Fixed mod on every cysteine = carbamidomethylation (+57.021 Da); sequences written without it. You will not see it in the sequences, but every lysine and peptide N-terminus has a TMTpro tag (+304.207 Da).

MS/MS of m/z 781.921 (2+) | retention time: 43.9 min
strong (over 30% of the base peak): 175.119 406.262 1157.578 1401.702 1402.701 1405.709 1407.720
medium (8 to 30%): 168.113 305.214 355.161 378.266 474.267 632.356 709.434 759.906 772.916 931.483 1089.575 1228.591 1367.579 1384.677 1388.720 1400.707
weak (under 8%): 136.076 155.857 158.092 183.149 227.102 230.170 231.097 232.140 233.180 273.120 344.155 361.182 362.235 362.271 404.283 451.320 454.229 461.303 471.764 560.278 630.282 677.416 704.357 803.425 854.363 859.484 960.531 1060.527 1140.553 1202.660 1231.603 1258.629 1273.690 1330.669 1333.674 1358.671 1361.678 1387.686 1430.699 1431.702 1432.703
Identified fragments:
ion	m/z
y1	175.12
y3	361.18
y4	474.27
y6	704.36
y7	803.43
y8	931.48
y9	1060.53
y10	1157.58
b1	406.26
b3	632.36
b5	859.48
b6	960.53
b7	1089.58
b8	1202.66
b9	1273.69
b10	1388.72
y1-NH3	158.09
y2-NH3	273.12
y3-NH3	344.16
y10-NH3	1140.55
a1	378.27
precursor-H2O++	772.92
internal PE	227.10
internal TE	231.10
internal PEQ	355.16
internal PEQV	454.23
cleaved tag	305.21
Candidate peptides:
1. TPEQVTEIAN[+0.9840]R, high
Calculated mass: 1561.8272 Da
Share of listed intensity explained: 49%
Cleavages seen: 10 of 10
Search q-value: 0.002
From protein: Mitochondrial import inner membrane translocase subunit TIM50 (Timm50, Q9D880)
Residues: 33-43

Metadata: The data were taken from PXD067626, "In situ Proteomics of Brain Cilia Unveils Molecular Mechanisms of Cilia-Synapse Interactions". Source organism: Mus musculus. Sample details: extract: streptavidin-enriched biotinylated proteins; fraction: fraction 2. For digestion, trypsin was used. Acquired with HCD fragmentation.